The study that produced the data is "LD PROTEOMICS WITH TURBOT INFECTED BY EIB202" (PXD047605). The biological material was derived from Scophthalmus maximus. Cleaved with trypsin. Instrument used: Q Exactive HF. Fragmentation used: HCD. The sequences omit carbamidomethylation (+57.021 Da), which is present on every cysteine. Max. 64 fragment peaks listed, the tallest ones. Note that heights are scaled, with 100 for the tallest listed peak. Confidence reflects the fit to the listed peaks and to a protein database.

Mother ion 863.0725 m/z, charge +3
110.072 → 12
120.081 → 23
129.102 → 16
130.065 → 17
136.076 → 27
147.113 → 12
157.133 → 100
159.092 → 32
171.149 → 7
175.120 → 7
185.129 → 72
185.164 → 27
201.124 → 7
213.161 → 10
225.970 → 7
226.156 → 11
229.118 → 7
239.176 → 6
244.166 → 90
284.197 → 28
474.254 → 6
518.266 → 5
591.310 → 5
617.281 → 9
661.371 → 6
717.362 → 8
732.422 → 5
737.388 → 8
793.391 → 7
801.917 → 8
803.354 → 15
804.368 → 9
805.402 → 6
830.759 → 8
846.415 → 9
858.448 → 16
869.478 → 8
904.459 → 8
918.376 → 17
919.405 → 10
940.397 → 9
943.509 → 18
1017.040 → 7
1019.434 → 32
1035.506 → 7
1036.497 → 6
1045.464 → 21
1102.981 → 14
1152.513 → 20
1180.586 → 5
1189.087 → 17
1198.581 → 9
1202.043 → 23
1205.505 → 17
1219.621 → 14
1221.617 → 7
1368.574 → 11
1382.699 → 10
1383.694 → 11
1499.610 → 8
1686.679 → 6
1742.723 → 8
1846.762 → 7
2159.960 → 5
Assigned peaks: y_1 +K 147.11; y_2 +P 244.17; y_5 +EED 617.28; y_6 +W 803.35; y_7 +D 918.38; y_8 +T 1019.43; y_9 +W 1205.51; y_10 +Y 1368.57; y_11 +M 1499.61; y_13 +GW 1742.72; y_14(2+) +H 940.40; y_16(2+) +PL 1045.46; y_17(2+) +D 1102.98; y_18(2+) +V 1152.51; y_19(2+) +V 1202.04; b_2 +AI 185.13; b_3 +V 284.20; b_11 1219.62; b_12 +Y 1382.70; y_1-H2O 129.10; y_2-H2O 226.16; a_2 157.13; internal IV-CO 185.16; internal IV 213.16; Imm-H 110.07; Imm-Y 136.08; Imm-W 159.09; b_12 iso1 1383.69
Proposed peptide: AIVVDPLHGWMYWTDWEEDPK
Estimated probability: 99%
Modifications: none
Chemical formula: C122H167N27O34S
Calculated mass: 2586.1889 Da
Precursor error: +2.6 ppm
Matched intensity: 69%
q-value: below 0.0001
Source protein: EGF-like domain-containing protein (SMAX5B_014046, A0A2U9BGW7)
Protein positions: 671-691
Observed mass: 2586.196 Da